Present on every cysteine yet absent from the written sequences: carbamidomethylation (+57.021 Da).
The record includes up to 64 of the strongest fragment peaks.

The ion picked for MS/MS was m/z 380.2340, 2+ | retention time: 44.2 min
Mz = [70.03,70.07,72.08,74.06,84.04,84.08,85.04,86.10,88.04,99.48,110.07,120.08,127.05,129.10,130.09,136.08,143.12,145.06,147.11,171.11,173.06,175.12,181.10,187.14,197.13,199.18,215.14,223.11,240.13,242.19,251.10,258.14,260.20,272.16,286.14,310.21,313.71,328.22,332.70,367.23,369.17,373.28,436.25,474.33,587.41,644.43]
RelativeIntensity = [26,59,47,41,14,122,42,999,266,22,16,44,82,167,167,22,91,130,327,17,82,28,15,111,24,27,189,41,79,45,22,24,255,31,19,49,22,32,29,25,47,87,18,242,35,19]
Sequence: DGLTLLK
Probability correct: 0.50
Close rivals: DGLTILK (confidence 0.50)
Precursor neutral mass: 758.453 Da
What each peak is (top candidate):
mz,ion
74.06,Imm-T
84.08,Imm-K-NH3
86.10,Imm-L/I
88.04,a1
129.10,y1-H2O
130.09,y1-NH3
143.12,internal GL-CO
145.06,a2
147.11,y1
171.11,internal GL
173.06,b2
187.14,internal LT-CO
197.13,internal LT-H2O
215.14,internal LT
242.19,y2-H2O
258.14,a3
260.20,y2
272.16,internal GLT
286.14,b3
310.21,internal LTL-H2O
313.71,y6-H2O++
328.22,internal LTL
369.17,b4-H2O
373.28,y3
474.33,y4
587.41,y5
644.43,y6

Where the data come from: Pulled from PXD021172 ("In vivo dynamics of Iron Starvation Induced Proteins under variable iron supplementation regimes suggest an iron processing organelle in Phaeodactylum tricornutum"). The biological material was derived from Phaeodactylum tricornutum. Sample conditions: material: cells. Proteolysis: trypsin. Instrument of acquisition: Q Exactive Plus.